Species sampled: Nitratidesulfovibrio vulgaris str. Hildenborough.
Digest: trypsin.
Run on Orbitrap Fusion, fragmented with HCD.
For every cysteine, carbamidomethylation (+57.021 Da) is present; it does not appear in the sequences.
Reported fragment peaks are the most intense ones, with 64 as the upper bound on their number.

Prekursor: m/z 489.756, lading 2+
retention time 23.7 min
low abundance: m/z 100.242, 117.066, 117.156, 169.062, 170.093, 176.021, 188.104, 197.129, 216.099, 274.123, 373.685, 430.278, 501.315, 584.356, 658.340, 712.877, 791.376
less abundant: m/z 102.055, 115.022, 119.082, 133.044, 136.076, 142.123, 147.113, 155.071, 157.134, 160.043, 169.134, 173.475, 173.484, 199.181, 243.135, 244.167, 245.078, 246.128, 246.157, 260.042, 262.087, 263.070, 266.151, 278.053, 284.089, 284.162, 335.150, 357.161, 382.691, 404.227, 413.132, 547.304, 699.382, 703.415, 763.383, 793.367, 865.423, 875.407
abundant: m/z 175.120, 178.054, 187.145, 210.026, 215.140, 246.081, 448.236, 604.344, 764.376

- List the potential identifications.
  LTCLSSAAR - 99%

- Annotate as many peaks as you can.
  y7 (764.38); y6 (604.34); a2 (187.15); b2 (215.14); y1 (175.12); y8 (865.42); imm. C(cam) (133.04); y4 (404.23); b3-H2O (357.16); y7^2 (382.69); y2 (246.16); y7-H2O^2 (373.69); b2-H2O (197.13)

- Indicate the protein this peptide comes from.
  Selenocysteine-specific elongation factor (selB, Q72ER9), residues 275 to 283.

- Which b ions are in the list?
  b2.